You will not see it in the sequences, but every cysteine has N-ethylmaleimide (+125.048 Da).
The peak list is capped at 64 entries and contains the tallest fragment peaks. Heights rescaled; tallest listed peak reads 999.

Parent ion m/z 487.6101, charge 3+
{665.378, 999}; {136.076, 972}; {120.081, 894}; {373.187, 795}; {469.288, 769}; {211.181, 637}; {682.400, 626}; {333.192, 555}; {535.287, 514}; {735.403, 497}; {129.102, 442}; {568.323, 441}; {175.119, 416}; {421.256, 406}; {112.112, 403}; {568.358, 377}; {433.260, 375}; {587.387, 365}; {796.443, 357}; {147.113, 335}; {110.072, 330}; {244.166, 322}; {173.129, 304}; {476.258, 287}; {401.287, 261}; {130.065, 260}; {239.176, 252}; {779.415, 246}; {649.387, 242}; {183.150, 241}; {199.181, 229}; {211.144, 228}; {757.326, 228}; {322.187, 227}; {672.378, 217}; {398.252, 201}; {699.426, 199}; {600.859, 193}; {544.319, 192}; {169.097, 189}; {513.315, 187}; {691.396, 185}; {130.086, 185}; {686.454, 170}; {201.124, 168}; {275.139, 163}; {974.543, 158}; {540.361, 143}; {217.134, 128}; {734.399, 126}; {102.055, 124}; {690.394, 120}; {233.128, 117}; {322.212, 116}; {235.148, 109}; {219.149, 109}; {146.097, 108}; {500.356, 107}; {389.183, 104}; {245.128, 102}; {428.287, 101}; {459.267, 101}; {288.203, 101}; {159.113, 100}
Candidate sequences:
1. RQIAVNNPFVFR, probability 99%
Modified residues: none
Calculated mass: 1459.8048 Da
Precursor error: +2.5 ppm
Bonds covered: 9 of 11
Protein match: Cleavage and polyadenylation specificity factor 73 (Cpsf73, Q9VE51)
Position in protein: 301-312
Species: Drosophila melanogaster
Measured neutral mass: 1459.808 Da
Order taken from the database: R1-I3
Interpreted peaks: 120.081 is immonium F; 175.119 is y1; 235.148 is b4(2+); 322.187 is y2; 333.192 is y5(2+); 398.252 is b3; 421.256 is y3; 469.288 is b4; 540.361 is a5; 568.323 is y4; 568.358 is b5; 665.378 is y5; 682.400 is b6; 779.415 is y6; 796.443 is b7

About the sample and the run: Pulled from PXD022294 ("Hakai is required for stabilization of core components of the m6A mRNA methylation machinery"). Material from Drosophila melanogaster was analysed. The sample: strain: S2R+; material: cells; genotype: control knockdown (lacZ dsRNA). Proteins were digested with trypsin. Spectra were recorded on Q Exactive Plus using HCD fragmentation.